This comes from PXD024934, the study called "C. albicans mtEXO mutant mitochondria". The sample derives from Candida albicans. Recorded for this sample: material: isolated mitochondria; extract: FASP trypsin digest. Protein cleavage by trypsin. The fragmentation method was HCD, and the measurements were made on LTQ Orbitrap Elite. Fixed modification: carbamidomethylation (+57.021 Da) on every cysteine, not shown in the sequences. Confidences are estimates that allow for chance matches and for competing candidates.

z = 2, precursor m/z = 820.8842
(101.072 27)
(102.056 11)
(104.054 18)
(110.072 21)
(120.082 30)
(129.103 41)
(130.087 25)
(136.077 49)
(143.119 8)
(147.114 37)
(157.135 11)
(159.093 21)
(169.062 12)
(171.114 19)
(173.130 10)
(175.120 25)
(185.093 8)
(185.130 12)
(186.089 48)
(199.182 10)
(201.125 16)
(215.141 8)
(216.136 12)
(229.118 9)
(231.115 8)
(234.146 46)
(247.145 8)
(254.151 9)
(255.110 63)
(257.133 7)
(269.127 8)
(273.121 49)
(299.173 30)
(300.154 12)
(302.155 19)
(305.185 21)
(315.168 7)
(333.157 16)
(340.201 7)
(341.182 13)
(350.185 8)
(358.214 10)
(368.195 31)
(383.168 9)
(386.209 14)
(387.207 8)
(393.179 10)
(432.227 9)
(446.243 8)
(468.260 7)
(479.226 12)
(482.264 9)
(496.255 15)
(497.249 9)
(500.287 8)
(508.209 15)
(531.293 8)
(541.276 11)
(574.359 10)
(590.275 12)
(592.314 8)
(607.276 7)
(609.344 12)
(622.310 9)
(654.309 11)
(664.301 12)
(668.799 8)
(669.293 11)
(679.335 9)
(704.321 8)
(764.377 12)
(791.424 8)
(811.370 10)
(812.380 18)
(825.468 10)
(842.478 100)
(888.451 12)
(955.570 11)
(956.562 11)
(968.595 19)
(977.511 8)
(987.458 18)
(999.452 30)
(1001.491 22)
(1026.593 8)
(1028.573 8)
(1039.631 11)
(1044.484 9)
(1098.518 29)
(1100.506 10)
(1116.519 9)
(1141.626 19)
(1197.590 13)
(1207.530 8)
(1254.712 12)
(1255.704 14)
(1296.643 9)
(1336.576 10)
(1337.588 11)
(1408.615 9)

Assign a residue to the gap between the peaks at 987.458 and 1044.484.
Here the gap is 57.026, a match for glycine (G) with its residue mass of 57.021.

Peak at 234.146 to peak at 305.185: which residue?
The gap comes to 71.039. The residue that fits is alanine (A), residue mass 71.037.

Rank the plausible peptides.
{"PGETRPAYDGYEASK": 0.99}

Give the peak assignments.
y1 (147.114) | y2 (234.146) | y3 (305.185) | y6 (654.309) | y10 (1100.506) | y12^2+ (679.335) | b5 (541.276) | b9 (987.458) | b10 (1044.484) | b11 (1207.530) | b12 (1336.576) | b12^2+ (668.799) | b13^2+ (704.321) | y1-H2O (129.103) | y1-NH3 (130.087) | y2-H2O (216.136) | prec-NH3^2+ (812.380) | imm. E (102.056) | imm. Y (136.077) | b12 isotope (1337.588)

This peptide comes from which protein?
Lipid-binding protein (LSP1, Q59KV8), residues 234 to 248; number of other genes with the same peptide: 1.

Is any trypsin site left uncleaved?
No, none.

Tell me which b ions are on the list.
b5, b9, b10, b11, b12 and b13.